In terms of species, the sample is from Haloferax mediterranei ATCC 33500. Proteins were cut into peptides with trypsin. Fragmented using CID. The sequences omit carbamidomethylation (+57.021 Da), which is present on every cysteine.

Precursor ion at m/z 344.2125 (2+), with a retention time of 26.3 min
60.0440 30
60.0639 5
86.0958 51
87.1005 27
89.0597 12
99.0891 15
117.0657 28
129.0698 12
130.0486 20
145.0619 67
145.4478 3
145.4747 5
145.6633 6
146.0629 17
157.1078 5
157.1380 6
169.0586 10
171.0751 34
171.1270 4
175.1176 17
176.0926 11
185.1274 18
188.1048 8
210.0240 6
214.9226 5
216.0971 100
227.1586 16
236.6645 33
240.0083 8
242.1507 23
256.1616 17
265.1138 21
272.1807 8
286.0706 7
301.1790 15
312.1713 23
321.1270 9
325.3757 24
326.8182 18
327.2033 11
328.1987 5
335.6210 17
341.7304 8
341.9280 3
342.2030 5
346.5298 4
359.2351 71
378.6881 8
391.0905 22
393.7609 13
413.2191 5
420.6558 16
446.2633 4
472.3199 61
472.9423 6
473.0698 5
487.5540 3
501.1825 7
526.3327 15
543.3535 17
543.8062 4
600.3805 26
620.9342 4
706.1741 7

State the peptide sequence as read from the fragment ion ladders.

Converting the precursor at m/z 344.2125 (2+) to neutral mass gives 686.410 Da.

For the y series, read from the C-terminus and start from water plus a proton (19.018):
y1 175.1176: +156.0998 = R
y3 359.2351: +184.1175 = a mass that would fit A + L/I
y4 472.3199: +113.0848 = L/I
y5 543.3535: +71.0336 = A
y6 600.3805: +57.0270 = G
Subtracting the last y ion from MH+: 87.04 = S

Reading from the N-terminal end, the b series starts at a proton (1.007):
b2 145.0619: +144.0546 = a mass that would fit G + S
b3 216.0971: +71.0352 = A

Reading, N- to C-terminus: SGAL[184.1175]R (unresolved stretches are given as masses). I and L are not distinguished.

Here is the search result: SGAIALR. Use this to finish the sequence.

Gap 184.1175 -> AL (184.121)
Peptide mass: 686.408 Da (calculated).

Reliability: 0.99
Annotation:
175.1176 → y1 +R
359.2351 → y3 +AL
472.3199 → y4 +I
236.6645 → y4²⁺
543.3535 → y5 +A
272.1807 → y5²⁺
600.3805 → y6 +G
145.0619 → b2 +SG
216.0971 → b3 +A
157.1078 → y1-H2O
526.3327 → y5-NH3
60.0440 → a1
117.0657 → a2
188.1048 → a3
185.1274 → internal AI
256.1616 → internal AIA
86.0958 → imm. L/I